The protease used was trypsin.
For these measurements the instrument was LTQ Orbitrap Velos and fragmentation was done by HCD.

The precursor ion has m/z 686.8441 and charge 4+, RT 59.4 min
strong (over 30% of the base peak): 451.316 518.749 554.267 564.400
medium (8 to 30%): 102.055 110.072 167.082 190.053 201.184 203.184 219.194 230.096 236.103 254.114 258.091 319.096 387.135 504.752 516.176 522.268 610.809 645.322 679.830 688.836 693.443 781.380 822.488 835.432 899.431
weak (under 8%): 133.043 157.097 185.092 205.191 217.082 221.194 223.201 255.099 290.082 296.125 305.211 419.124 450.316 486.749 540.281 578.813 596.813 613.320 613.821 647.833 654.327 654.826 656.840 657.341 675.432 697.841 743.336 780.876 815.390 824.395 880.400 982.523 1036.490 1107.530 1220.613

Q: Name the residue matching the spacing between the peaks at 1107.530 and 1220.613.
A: Observed difference: 113.083. Matching residue: leucine or isoleucine (L/I). Residue mass: 113.084.

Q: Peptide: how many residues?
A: 21 residues.

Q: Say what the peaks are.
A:
451.316  y_1 +K[+304.2054]
564.400  y_2 +I
693.443  y_3 +E
822.488  y_4 +E
982.523  y_5 +C[+57.0215]
190.053  b_1 +[+42.0106]-M[+15.9949]
319.096  b_2 +E
899.431  b_7
1036.490  b_8 +H
518.749  b_8²⁺
1107.530  b_9 +A
554.267  b_9²⁺
1220.613  b_10 +L
610.809  b_10²⁺
654.327  b_11²⁺ +S
697.841  b_12²⁺ +S
675.432  y_3-H2O
255.099  b_2-CH4SO
835.432  b_7-CH4SO
645.322  b_11-H2O²⁺
688.836  b_12-H2O²⁺
780.876  b_14-H2O²⁺
824.395  b_15-H2O²⁺
157.097  int. SP-CO
167.082  int. SP-H2O
185.092  int. SP
230.096  int. PC[+57.0215]-CO
258.091  int. PC[+57.0215]
290.082  int. C[+57.0215]E
387.135  int. PC[+57.0215]E
419.124  int. C[+57.0215]EE
516.176  int. PC[+57.0215]EE
102.055  imm E
110.072  imm H
133.043  imm C(cam)
305.211  cleaved tag
654.826  b_11²⁺ M+1
781.380  b_14-H2O²⁺ M+1

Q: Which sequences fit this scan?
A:
1. [+42.0106]-M[+15.9949]EVPRLDHALSSPSSPC[+57.0215]EEIK[+304.2054] (secure)

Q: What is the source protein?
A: Phytanoyl-CoA hydroxylase-interacting protein-like (Phyhipl, Q6AYN4, Rattus norvegicus), residues 1 to 21.